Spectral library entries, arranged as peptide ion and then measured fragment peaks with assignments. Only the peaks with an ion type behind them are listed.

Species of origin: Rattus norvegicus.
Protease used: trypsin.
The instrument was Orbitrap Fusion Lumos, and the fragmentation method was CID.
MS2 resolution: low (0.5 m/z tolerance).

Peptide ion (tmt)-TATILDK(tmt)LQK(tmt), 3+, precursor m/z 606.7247
376.25;16 (y1+)
402.27;8 (b2+)
487.74;100 (y4++)
504.28;10 (y2+)
600.82;55 (prec-H2O+++)
658.12;17 (b8++)
709.14;12 (y8++)
721.95;22 (b9++)
729.50;6 (b5+)
744.66;18 (y9++)
844.45;49 (b6+)
845.40;14 (b6+ iso1)
Estimated confidence: 99%

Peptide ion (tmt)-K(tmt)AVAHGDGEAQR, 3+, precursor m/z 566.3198
175.11;9 (y1+)
329.76;36 (b2++ or y6-NH3++)
374.16;52 (y3+)
379.27;100 (b3++)
414.82;49 (b4++)
435.20;17 (y8++)
483.24;59 (b5++)
520.46;14 (y10++)
556.18;19 (y11++)
569.39;17 (b7++)
587.39;9 (b1+)
658.35;13 (b2+)
662.25;45 (b9++)
697.84;32 (b10++)
732.31;59 (y7+)
733.21;13 (y7+ iso1)
757.52;14 (b3+)
761.83;51 (b11++)
828.48;35 (b4+)
869.32;44 (y8+)
940.41;37 (y9+)
1039.57;8 (y10+)
Estimated confidence: 99%